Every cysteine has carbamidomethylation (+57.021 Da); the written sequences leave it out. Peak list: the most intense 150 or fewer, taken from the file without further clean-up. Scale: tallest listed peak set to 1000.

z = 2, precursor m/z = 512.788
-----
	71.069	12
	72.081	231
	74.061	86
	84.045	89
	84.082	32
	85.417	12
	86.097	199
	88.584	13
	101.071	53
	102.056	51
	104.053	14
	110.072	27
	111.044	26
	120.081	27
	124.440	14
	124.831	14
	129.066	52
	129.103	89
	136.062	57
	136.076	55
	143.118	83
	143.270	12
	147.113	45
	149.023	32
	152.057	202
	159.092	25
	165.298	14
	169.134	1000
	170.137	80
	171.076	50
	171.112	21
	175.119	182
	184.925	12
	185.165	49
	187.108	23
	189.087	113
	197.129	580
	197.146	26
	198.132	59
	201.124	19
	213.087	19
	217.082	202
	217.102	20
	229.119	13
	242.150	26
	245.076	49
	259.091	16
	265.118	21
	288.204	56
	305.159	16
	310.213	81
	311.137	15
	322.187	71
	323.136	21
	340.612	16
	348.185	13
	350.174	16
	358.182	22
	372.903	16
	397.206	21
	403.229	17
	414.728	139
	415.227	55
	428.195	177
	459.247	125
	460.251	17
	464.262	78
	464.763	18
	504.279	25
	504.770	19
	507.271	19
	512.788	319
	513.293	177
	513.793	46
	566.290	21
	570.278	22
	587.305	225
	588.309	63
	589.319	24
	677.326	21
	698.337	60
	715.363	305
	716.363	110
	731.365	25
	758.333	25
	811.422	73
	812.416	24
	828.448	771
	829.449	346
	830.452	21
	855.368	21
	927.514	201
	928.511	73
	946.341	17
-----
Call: PVLQQHFR
Posterior probability: 99%
PTMs: none | Molecular formula: C47H73N15O11 | Theoretical neutral mass: 1023.5614 Da | Source protein: X-ray repair cross-complementing protein 6 (XRCC6, P12956) | Location: 481-488 | Neutral mass: 1023.561 Da | Order not shown by the fragments: none
Fragment ions: 175.119 is y1+; 322.187 is y2+; 459.247 is y3+; 587.305 is y4+; 715.363 is y5+; 358.182 is y5++; 828.448 is y6+; 414.728 is y6++; 927.514 is y7+; 464.262 is y7++; 197.129 is b2+; 310.213 is b3+; 305.159 is y2-NH3+; 570.278 is y4-NH3+; 698.337 is y5-NH3+; 811.422 is y6-NH3+; 169.134 is a2+; 504.279 is precursor-NH3++; 512.788 is precursor++; 242.150 is int LQ; 507.271 is int LQQH; 72.081 is V immonium; 84.045 is Q-NH3 immonium; 86.097 is L/I immonium; 101.071 is Q immonium; 110.072 is H immonium; 120.081 is F immonium; 170.137 is a2+ iso1; 198.132 is b2+ iso1; 415.227 is y6++ iso1; 460.251 is y3+ iso1; 464.763 is y7++ iso1; 513.293 is precursor++ iso1; 513.793 is precursor++ iso2; 588.309 is y4+ iso1; 716.363 is y5+ iso1; 829.449 is y6+ iso1; 830.452 is y6+ iso2; 928.511 is y7+ iso1

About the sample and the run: Source species: Homo sapiens. Dissociation method: HCD.